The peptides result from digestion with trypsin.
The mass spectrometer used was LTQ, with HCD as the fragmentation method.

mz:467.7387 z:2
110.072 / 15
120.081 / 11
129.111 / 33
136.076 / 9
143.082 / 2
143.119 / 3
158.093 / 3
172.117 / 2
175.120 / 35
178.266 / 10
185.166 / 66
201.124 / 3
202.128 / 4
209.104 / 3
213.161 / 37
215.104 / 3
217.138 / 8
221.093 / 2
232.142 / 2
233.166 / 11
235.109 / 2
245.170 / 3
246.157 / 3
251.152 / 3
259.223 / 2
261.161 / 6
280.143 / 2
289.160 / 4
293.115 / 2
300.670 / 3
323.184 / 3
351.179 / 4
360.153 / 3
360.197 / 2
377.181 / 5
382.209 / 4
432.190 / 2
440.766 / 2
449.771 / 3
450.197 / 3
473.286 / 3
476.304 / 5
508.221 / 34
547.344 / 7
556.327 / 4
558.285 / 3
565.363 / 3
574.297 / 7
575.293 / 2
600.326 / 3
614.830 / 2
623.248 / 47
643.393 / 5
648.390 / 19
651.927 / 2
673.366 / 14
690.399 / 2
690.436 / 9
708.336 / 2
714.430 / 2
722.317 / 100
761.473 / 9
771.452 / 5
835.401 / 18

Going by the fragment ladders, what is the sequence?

The precursor ion at m/z 467.7387 carries charge 2+, so its neutral mass is 933.463 Da.

y ions, from the C-terminus, starting at water plus a proton (19.018):
y1 175.120: +156.102 = R
y3 377.181: +202.061 = a gap that may be A + M, or D + S (this step gives no order)
y4 508.221: +131.040 = M
y5 623.248: +115.027 = D
y6 722.317: +99.069 = V
y7 835.401: +113.084 = L/I
What remains between the final y ion and the whole peptide (MH+)? 99.07 = V

Partial sequence: VLVDM[gap 202.061]R. Mass does not tell L from I, so L stands for either.

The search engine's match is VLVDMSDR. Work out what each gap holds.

202.061 = SD (calculated 202.059)
The whole peptide comes to 933.459 Da, against 933.463 measured.

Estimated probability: 99%
Fragment ions:
158.093: y1-NH3
175.120: y1
185.166: a2
213.161: b2
215.104: VD internal
360.153: y3-NH3
377.181: y3
508.221: y4
623.248: y5
722.317: y6
835.401: y7